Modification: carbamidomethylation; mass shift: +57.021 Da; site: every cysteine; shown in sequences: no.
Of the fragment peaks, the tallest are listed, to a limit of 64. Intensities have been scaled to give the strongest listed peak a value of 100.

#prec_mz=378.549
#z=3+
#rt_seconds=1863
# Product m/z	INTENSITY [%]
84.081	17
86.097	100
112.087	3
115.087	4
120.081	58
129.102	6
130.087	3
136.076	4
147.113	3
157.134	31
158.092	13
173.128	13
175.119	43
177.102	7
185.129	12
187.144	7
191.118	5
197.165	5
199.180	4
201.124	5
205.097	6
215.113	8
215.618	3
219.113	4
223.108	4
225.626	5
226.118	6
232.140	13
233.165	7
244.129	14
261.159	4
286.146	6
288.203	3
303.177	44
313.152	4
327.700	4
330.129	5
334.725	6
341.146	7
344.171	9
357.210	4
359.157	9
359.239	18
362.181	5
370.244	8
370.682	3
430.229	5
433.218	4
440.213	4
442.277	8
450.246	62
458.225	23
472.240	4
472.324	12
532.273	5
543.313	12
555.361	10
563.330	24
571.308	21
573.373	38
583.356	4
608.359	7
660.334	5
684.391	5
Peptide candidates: {"KDDVILFAGR": 0.50, "KDDVIIFAGR": 0.50}
The I/L forms fit the peaks equally well.
Annotation (top candidate): 84.08 imm(K-17), 86.10 imm(L/I), 112.09 imm(R-17), 120.08 imm(F), 158.09 y1-17, 175.12 y1, 191.12 internal FA-28, 215.11 y2-17, 219.11 internal FA, 225.63 y4^2, 226.12 b2-18, 232.14 y2, 233.17 internal LF-28, 244.13 b2, 261.16 internal LF, 303.18 y3, 330.13 internal DDV, 341.15 b3-18, 359.16 b3, 430.23 a4, 433.22 y4-17, 440.21 b4-18, 450.25 y4, 458.23 b4, 543.31 a5, 563.33 y5, 571.31 b5, 684.39 b6

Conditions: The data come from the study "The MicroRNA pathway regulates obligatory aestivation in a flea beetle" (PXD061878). Source organism: Psylliodes chrysocephalus. Conditions of this sample: material: whole body, adult females (pool of 4). The proteins underwent trypsin digestion. Spectra were acquired by HCD fragmentation; the instrument was Q Exactive.